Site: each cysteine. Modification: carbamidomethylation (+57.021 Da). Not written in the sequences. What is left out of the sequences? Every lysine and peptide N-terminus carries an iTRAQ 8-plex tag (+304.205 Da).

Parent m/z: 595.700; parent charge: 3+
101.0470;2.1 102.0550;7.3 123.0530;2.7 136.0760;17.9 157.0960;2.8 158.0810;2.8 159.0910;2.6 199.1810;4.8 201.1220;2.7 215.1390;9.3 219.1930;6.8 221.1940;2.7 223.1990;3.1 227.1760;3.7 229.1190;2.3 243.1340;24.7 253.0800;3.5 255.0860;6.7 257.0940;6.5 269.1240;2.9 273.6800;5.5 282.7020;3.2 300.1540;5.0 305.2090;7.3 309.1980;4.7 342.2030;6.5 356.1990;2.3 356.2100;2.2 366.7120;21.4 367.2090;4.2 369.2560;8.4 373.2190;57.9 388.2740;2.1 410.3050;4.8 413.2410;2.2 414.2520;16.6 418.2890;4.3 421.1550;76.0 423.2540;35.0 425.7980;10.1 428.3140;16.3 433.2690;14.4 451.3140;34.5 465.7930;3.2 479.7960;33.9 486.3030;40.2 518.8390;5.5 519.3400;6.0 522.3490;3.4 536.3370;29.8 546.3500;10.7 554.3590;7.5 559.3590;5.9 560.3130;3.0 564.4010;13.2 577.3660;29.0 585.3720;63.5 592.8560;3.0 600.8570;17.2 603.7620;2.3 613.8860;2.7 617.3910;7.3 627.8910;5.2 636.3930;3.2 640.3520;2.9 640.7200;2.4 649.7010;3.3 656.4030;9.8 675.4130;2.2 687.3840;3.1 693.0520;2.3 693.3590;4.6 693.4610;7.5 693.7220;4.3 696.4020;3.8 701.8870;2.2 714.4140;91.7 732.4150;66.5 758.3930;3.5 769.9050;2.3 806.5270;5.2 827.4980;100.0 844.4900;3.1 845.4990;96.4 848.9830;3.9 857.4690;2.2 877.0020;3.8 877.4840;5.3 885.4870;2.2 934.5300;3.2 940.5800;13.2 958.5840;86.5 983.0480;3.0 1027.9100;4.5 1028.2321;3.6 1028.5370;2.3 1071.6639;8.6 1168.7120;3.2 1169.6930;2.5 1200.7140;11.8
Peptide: QLADLIIEVLPTR [very strong]
Mods: only the fixed ones; Formula: C74[13C]7H141N20[15N]O23; Matched intensity: 57%; Bond coverage: 10 of 12; Stretches of unproven order: P11-R13
Peak annotations:
373.2190,y3+
486.3030,y4+
585.3720,y5+
714.4140,y6+
827.4980,y7+
414.2520,y7++
940.5800,y8+
433.2690,b1+
546.3500,b2+
617.3910,b3+
732.4150,b4+
845.4990,b5+
958.5840,b6+
1071.6639,b7+
1200.7140,b8+
696.4020,y6-H2O+
199.1810,internal LI-CO
201.1220,internal DL-CO
215.1390,internal IE-CO
227.1760,internal LI
229.1190,internal DL
243.1340,internal IE
300.1540,internal LAD
342.2030,internal DLI
413.2410,internal LADL
102.0550,imm(E)

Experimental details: The sample was taken from Phaeodactylum tricornutum. Experimental condition: material: cells. Protease used: trypsin. Measured on LTQ Orbitrap Velos.